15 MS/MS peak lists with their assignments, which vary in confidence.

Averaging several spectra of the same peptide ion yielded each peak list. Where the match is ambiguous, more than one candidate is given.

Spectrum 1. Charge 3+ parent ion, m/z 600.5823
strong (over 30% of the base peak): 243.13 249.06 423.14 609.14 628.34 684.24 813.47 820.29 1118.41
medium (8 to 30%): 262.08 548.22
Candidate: SSLEQHFSDC[+57.0215]GEM[+15.9949]TR
Confidence in the match: 90%
Calculated monoisotopic mass: 1798.7250 Da
Ions assigned: y10++ (628.34); y13++ or b14++ (813.47); y5+ (609.14); y9+ (1118.41); y3+ (423.14)

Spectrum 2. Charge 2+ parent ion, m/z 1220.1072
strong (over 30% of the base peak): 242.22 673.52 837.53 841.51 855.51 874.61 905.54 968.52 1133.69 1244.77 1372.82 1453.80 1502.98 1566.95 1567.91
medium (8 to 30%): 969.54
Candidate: SPTGGTTSALLQQYELQM[+15.9949]LEQK
Confidence in the match: 60%
Also possible: something unlisted, 40%
Ions assigned: y11+ (1453.80); y12+ (1566.95); b10-H2O+ (855.51); y7+ (905.54); b11-H2O+ (968.52); y12+ M+1 (1567.91); b11-H2O+ M+1 (969.54)

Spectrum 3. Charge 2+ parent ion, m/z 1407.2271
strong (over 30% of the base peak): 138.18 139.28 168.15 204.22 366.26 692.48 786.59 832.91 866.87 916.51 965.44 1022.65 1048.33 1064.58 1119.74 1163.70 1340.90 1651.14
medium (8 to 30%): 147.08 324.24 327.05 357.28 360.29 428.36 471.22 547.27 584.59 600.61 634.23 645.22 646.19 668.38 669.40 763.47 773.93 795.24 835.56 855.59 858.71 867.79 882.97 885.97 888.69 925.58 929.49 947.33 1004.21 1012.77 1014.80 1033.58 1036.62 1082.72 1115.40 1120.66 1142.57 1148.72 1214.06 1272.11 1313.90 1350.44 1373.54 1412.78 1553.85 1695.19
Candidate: VANTGGVGGDHVVPVYTAPPPEVGDAPLK
Confidence in the match: 90%
Calculated monoisotopic mass: 2812.4396 Da
Ions assigned: y11+ (1119.74); b12+ (1064.58); y10+ (1022.65); b13+ (1163.70); b11+ (965.44); y16+ (1651.14); y9+ (925.58); y11+ M+1 (1120.66); y6+ (600.61); y4+ (428.36); a12+ (1036.62); y23-H2O++ (1148.72); y1+ (147.08); y3+ (357.28); y15+ (1553.85)

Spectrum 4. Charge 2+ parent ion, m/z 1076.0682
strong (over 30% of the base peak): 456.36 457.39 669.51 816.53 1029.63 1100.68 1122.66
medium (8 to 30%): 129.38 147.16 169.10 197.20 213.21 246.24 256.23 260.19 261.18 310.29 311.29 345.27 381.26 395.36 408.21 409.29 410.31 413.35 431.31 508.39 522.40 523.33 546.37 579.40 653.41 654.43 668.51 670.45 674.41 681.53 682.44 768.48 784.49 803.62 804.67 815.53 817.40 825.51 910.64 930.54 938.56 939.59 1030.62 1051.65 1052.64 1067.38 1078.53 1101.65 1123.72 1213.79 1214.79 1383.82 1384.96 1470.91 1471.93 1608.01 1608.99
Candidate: TDITLHSGLLAPEEGASNVVK
Confidence in the match: 99%
Calculated monoisotopic mass: 2150.1219 Da
Ions assigned: y10+ (1029.63); b11+ (1122.66); y11+ (1100.68); y10+ M+1 (1030.62); y15+ (1470.91); y16++ (804.67); b10+ (1051.65); b4-H2O+ (413.35); b11+ M+1 (1123.72); b9+ (938.56); b6+ (681.53); y15+ M+1 (1471.93); parent-H2O++ (1067.38); y14+ (1383.82); b7+ (768.48); y11+ M+1 (1101.65); y12+ (1213.79); y14+ M+1 (1384.96); b4+ (431.31); b10+ M+1 (1052.64); y16+ (1608.01); a6+ (653.41); y16+ M+1 (1608.99); y7+ (674.41); y1+ (147.16); b6+ M+1 (682.44); y8+ or b16++ (803.62); y2+ (246.24); b9+ M+1 (939.59); y5+ (546.37); b8+ (825.51); a9+ (910.64); y3+ (345.27); y12+ M+1 (1214.79)

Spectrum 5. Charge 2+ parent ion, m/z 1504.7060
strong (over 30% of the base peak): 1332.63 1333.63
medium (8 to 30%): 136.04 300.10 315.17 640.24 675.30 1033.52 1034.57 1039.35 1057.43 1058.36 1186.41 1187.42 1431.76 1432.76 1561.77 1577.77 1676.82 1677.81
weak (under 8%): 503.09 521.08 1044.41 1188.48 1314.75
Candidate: SGYFDETKEEYVEVPSDSGITFNVAPK
Confidence in the match: 90%
Calculated monoisotopic mass: 3007.3975 Da
Ions assigned: y13+ (1332.63); y13+ M+1 (1333.63); b10+ (1186.41); y3+ (315.17); b9+ (1057.43); y10+ (1033.52); b14+ (1676.82); immonium Y (136.04); b14+ M+1 (1677.81); y14+ (1431.76); b9+ M+1 (1058.36); b13+ (1577.77); b10+ M+1 (1187.42); b9-H2O+ (1039.35); y6+ (675.30); y10+ M+1 (1034.57); y13-H2O+ (1314.75)

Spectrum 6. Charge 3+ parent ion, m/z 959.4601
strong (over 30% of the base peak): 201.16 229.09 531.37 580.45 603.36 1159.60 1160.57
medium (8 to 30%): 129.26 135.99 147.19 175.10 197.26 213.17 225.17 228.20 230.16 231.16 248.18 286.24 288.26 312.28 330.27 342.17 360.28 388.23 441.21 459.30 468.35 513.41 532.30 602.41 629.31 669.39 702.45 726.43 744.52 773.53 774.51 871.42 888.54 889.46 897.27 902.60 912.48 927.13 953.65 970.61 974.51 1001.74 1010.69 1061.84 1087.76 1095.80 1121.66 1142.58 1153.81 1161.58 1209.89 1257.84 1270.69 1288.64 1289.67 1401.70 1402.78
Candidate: VETEIDGLNIYDILEPC[+57.0215]YHAPADTK
Confidence in the match: 99%
Calculated monoisotopic mass: 2875.3586 Da
Ions assigned: y10+ (1159.60); b2+ (229.09); a2+ (201.16); y5+ (531.37); y10+ M+1 (1160.57); y10++ (580.45); y2-NH3+ (231.16); y11+ (1288.64); y6+ (602.41); y12+ (1401.70); y2+ (248.18); y5+ M+1 (532.30); b4+ (459.30); y8+ (902.60); y15++ (897.27); b4-H2O+ (441.21); y11+ M+1 (1289.67); y12+ M+1 (1402.78); y17++ (1010.69); b3+ (330.27); y17-H2O++ (1001.74); b3-H2O+ (312.28); y19++ (1095.80); y1+ (147.19); b22++ (1257.84); y10-NH3+ (1142.58); y21++ (1209.89); b6-H2O+ (669.39); b7+ (744.52); b7-H2O+ (726.43)

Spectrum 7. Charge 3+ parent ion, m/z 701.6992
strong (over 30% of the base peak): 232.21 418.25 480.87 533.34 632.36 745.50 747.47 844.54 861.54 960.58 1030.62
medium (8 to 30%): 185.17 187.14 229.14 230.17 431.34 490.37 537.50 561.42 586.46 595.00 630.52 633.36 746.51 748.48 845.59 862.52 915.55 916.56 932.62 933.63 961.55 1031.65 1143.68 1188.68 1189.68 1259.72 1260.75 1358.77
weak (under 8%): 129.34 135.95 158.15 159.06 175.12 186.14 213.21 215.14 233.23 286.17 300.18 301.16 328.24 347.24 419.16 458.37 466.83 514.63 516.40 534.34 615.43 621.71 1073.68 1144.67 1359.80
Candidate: RYGLAADNVIDAVLVDADGR
Confidence in the match: 99%
Calculated monoisotopic mass: 2102.0756 Da
Ions assigned: y6+ (632.36); b8+ (861.54); y7+ (745.50); b9+ (960.58); y2+ (232.21); y10+ (1030.62); y5+ (533.34); b9++ (480.87); y4+ (418.25); y8+ (844.54); b7+ (747.47); b8+ M+1 (862.52); b12+ (1259.72); a9+ (932.62); b11++ (595.00); b9+ M+1 (961.55); y9+ (915.55); y7+ M+1 (746.51); y11+ (1143.68); y6+ M+1 (633.36); b5+ (561.42); b11+ (1188.68); y10+ M+1 (1031.65); b12++ (630.52); b12+ M+1 (1260.75); y8+ M+1 (845.59); b8++ (431.34); b7+ M+1 (748.48); b13+ (1358.77); y9+ M+1 (916.56); b10++ (537.50); b11+ M+1 (1189.68); b4+ (490.37); b10+ (1073.68); y9++ (458.37); y5+ M+1 (534.34); y2-NH3+ (215.14); y11+ M+1 (1144.67); y1+ (175.12); b13+ M+1 (1359.80); y1-NH3+ (158.15); y4+ M+1 (419.16); y3+ (347.24); a1+ (129.34)

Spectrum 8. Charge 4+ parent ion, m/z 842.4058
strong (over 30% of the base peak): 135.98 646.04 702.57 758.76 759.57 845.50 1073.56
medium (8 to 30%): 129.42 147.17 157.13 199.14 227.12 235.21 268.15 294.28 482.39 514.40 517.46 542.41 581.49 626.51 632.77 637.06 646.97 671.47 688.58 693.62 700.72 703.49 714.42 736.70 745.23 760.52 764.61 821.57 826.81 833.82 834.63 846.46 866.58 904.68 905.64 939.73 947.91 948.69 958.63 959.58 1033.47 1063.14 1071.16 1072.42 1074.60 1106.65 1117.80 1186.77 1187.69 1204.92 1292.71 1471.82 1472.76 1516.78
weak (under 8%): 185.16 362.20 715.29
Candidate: RSTHTGTYEQ[+0.9840]ELLYQSPSTLDISSETFFK
Confidence in the match: 60%
Also possible: RSTHTGTYEQELLYQ[+0.9840]SPSTLDISSETFFK, 35%
The peaks do not settle the modification site.
Ions assigned (top candidate): y6+ (758.76); y9+ (1073.56); y7+ (845.50); immonium Y (135.98); b8+ (904.68); y9+ M+1 (1074.60); y8+ (958.63); y7+ M+1 (846.46); b16++ (948.69); y28+++ (1071.16); y8+ M+1 (959.58); y13++ (736.70); b16-H2O++ (939.73); b9++ (517.46); y13+ M+1 (1472.76); y13+ (1471.82); y4+ (542.41); b8+ M+1 (905.64); b4+ (482.39); y5+ (671.47); y10+ (1186.77); y2+ (294.28); y1+ (147.17); b9+ (1033.47); b7-H2O++ (362.20)

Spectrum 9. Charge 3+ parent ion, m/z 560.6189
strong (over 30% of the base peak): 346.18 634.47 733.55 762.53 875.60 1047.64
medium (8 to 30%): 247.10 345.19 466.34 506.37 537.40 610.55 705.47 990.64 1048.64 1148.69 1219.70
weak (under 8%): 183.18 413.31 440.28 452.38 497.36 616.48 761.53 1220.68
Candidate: TLDMATGDLGAPAYRK
Confidence in the match: 99%
Calculated monoisotopic mass: 1678.8349 Da
Ions assigned: y5+ (634.47); y7+ (762.53); y14++ (733.55); y10+ (1047.64); y8+ (875.60); y11+ (1148.69); y12++ (610.55); y6+ (705.47); y9+ (990.64); y10+ M+1 (1048.64); y4+ (537.40); y12+ (1219.70); y3+ (466.34); y5-H2O+ (616.48); y12+ M+1 (1220.68)

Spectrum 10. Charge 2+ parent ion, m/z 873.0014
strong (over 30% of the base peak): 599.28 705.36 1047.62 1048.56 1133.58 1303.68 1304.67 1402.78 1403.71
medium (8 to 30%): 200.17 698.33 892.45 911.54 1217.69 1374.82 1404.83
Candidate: VLEDAAVHGAAVLGVPVK
Confidence in the match: 90%
Calculated monoisotopic mass: 1743.9883 Da
Ions assigned: y11+ (1047.62); y15+ (1403.71); b15+ (1402.78); y11+ M+1 (1048.56); b14+ (1303.68); b12+ (1133.58); b6+ (599.28); b14+ M+1 (1304.67); y15+ M+1 (1404.83); b7+ (698.33); y13+ (1217.69); b9+ (892.45); a15+ (1374.82)

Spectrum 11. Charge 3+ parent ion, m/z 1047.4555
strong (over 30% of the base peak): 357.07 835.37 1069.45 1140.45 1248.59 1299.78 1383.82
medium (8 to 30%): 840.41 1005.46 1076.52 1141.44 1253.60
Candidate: [+42.0106]-SSSAPAPAAM[+15.9949]AVDDAEDDQLASM[+15.9949]STEEITR
Confidence in the match: 60%
Also possible: something unlisted, 40%
Ions assigned: b4-H2O+ (357.07); y26++ (1383.82); y9+ (1069.45); y10+ (1140.45); y7+ (835.37); y24++ (1299.78); y10+ M+1 (1141.44); y11+ (1253.60)

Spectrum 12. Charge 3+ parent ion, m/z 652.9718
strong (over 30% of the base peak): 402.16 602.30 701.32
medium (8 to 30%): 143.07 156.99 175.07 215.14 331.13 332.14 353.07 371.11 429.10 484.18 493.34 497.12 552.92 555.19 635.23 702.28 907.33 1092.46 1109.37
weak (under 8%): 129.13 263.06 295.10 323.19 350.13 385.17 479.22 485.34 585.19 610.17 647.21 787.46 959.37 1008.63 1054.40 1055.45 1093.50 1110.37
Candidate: SDPAIM[+15.9949]AYDEFVAEAVGR
Confidence in the match: 99%
Calculated monoisotopic mass: 1955.8935 Da
Ions assigned: y6+ (602.30); y4+ (402.16); y7+ (701.32); y1+ (175.07); b4+ (371.11); y1-H2O+ or y3-H2O++ (156.99); y3+ (331.13); b10+ (1109.37); y2-NH3+ (215.14); b4-H2O+ (353.07); b10++ (555.19); b5+ (484.18); y10+ (1092.46); b10+ M+1 (1110.37); y9-H2O+ (959.37); y10+ M+1 (1093.50); y6-NH3+ (585.19); y4-NH3+ (385.17); parent-H2O+++ (647.21)

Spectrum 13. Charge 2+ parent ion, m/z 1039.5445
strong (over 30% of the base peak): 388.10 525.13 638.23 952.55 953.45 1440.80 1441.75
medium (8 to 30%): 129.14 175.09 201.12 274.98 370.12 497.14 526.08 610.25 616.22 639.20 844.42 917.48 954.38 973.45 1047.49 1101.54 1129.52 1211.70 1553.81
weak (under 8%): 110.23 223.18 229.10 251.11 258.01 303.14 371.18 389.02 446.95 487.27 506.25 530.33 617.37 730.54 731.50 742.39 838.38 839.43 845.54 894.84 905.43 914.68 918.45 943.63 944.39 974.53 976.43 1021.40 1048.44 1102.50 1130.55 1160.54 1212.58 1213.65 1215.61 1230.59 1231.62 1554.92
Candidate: SYHHIPLTPDNVVVFPSR
Confidence in the match: 99%
Calculated monoisotopic mass: 2077.0745 Da
Ions assigned: y13+ (1440.80); b17++ (952.55); b4+ (525.13); b5+ (638.23); y13+ M+1 (1441.75); b3+ (388.10); a4+ (497.14); b3-H2O+ (370.12); y8+ (917.48); y1+ (175.09); y14+ (1553.81); a5+ (610.25); y11++ (616.22); y10+ (1129.52); b5+ M+1 (639.20); b4+ M+1 (526.08); a2+ (223.18); y14+ M+1 (1554.92); y16-H2O++ (905.43); b3-H2O+ M+1 (371.18); y16++ (914.68); b2+ (251.11); y4+ (506.25); y11+ (1230.59); y10+ M+1 (1130.55); y8+ M+1 (918.45); y11+ M+1 (1231.62); b3+ M+1 (389.02)

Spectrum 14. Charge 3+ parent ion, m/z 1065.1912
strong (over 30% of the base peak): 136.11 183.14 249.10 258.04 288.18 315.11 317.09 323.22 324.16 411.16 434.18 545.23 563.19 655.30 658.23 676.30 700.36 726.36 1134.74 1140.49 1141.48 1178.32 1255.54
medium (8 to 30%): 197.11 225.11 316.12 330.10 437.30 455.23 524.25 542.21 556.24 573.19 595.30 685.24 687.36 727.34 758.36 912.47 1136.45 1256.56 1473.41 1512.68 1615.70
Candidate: TFGQEIYSPLLLAFTEQDGGNWANSHVAK
Confidence in the match: 99%
Calculated monoisotopic mass: 3192.5516 Da
Ions assigned: y21++ (1134.74); b2+ (249.10); y22++ (1178.32); y11+ (1140.49); b5+ (563.19); y6+ (655.30); y7+ (726.36); y12+ (1255.54); b5-H2O+ (545.23); b4+ (434.18); y3+ (317.09); b6+ (676.30); b3-H2O+ (288.18); immonium Y (136.11); y8+ (912.47); y5-NH3+ (524.25); b10+ (1136.45); y12+ M+1 (1256.56); y7+ M+1 (727.34); y14+ (1512.68); y10++ (542.21); y4-NH3+ (437.30); y27++ (1473.41)

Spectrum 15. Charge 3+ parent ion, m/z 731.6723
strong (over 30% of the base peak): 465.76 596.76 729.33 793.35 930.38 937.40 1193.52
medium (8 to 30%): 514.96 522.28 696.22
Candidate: SRPM[+15.9949]NQEAAPSSQSVNQM[+15.9949]AK
Confidence in the match: 60%
Also possible: something unlisted, 40%
Ions assigned: b8++ (465.76); y11++ (596.76); y7+ (793.35); b8+ (930.38)

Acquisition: Organism: Zea mays. Frag. method: HCD. Fragment masses are of low resolution, good to about 0.5 m/z.